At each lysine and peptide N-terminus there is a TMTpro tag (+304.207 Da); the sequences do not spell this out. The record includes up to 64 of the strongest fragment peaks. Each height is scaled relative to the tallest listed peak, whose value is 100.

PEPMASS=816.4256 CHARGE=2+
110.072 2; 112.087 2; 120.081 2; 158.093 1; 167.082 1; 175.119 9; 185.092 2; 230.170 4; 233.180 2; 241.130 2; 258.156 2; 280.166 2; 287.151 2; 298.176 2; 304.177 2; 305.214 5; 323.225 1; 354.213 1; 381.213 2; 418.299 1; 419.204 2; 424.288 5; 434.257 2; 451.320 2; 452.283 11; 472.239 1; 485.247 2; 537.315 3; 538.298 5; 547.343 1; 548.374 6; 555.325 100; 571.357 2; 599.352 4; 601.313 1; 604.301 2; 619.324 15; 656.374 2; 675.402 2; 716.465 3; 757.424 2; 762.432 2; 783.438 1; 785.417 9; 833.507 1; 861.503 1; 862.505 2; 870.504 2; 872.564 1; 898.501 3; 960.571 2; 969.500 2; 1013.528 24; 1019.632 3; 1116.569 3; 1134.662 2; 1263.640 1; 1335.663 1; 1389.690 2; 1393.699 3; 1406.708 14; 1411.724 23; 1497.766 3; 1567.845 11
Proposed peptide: FFGEIDPSLM(+15.99)R [very high]
Formula: C68[13C]7H115N15[15N]2O21S
Mass error: +1.0 ppm
Taxon: Homo sapiens
Identified fragments: Imm-R-NH3 112.09 | Imm-F 120.08 | y1-NH3 158.09 | y1 175.12 | y2-CH4SO 258.16 | internal PSL-H2O 280.17 | internal PSL 298.18 | cleaved tag 305.21 | a1 424.29 | b1 452.28 | y5-CH4SO 555.33 | a2 571.36 | b2 599.35 | y5-H2O 601.31 | y5 619.32 | b3 656.37 | a4 757.42 | y7-CH4SO 783.44 | b4 785.42 | a5 870.50 | b5 898.50 | y9-CH4SO 969.50 | b6 1013.53 | y10-CH4SO 1116.57

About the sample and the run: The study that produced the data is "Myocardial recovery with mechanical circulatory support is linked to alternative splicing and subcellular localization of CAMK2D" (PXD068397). This one is from Homo sapiens. Proteolysis was carried out with trypsin. MS instrument: Q Exactive HF-X. These are deconvoluted peaks, so an ion of higher charge, the precursor included, can appear at its 1+ m/z.